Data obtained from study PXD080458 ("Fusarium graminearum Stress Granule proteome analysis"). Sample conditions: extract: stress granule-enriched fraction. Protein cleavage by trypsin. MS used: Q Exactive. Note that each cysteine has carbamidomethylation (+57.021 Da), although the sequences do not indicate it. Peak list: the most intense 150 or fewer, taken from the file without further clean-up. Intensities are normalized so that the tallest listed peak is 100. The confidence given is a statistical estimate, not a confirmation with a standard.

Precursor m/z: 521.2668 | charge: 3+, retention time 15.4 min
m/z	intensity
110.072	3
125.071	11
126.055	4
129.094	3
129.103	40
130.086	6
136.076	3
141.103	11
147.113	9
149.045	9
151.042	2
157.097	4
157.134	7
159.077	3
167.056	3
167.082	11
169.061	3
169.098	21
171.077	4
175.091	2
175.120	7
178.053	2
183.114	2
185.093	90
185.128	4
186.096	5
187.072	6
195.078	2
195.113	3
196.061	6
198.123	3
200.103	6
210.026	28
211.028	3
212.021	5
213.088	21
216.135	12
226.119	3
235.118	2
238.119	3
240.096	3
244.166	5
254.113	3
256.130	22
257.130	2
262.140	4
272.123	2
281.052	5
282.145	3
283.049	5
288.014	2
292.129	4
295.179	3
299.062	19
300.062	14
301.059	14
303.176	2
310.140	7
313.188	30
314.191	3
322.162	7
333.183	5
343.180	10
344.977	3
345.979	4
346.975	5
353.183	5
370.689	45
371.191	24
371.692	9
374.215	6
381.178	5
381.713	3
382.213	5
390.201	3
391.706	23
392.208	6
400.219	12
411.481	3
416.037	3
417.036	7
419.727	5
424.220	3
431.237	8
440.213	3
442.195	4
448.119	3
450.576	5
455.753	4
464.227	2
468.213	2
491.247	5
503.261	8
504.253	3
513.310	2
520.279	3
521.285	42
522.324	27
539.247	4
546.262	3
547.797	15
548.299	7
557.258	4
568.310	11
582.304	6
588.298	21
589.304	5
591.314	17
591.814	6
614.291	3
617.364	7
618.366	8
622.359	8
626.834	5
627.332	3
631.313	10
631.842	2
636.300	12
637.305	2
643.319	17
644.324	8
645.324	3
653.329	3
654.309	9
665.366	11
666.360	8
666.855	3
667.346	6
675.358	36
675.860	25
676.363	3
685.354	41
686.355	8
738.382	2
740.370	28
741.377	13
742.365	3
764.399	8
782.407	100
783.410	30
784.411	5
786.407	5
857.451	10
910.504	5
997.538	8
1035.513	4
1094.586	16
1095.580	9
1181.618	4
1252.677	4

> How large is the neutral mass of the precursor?
(m/z − 1.00728) × 3 = 1560.779 Da.

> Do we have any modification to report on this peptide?
None.

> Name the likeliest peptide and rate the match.
DPPASPSKPPPTGADK, probability 0.99

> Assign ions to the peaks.
129.103	y1-H2O
130.086	y1-NH3
141.103	int PA-CO
147.113	y1
159.077	int AS
169.098	int PA
185.093	a2
186.096	a2 M+1
195.078	b2-H2O
195.113	int PP
198.123	int SK-H2O
213.088	b2
216.135	int SK
238.119	int PAS-H2O
254.113	int SPS-H2O
256.130	int PAS
257.130	int PAS M+1
262.140	y2
272.123	int SPS
282.145	a3
292.129	b3-H2O
295.179	int PSK-H2O
310.140	b3
313.188	int PSK
314.191	int PSK M+1
343.180	y7++
353.183	a4
381.178	b4
390.201	y4
391.706	y8++
392.208	y8++ M+1
400.219	int SPSK
424.220	int PPTGA
440.213	a5
442.195	int PTGAD
450.576	y14+++
455.753	y9++
468.213	b5
491.247	y5
539.247	int PPTGAD
547.797	y11++
548.299	y11++ M+1
568.310	int PASPSK
582.304	y12-H2O++
588.298	y6
589.304	y6 M+1
591.314	y12++
591.814	y12++ M+1
626.834	y13++
627.332	y13++ M+1
666.360	y14-H2O++
667.346	y7-H2O
675.358	y14++
675.860	y14++ M+1
676.363	y14++ M+2
685.354	y7
686.355	y7 M+1
764.399	y8-H2O
782.407	y8
783.410	y8 M+1
784.411	y8 M+2
910.504	y9
997.538	y10
1094.586	y11
1095.580	y11 M+1
1181.618	y12
Probably mixed in: EGIPPDQQR, charge 2, m/z 520.26; its peaks: y1 175.120, b2 187.072, y2 303.176, y3 431.237, y4 546.262, y5 643.319, y6 740.370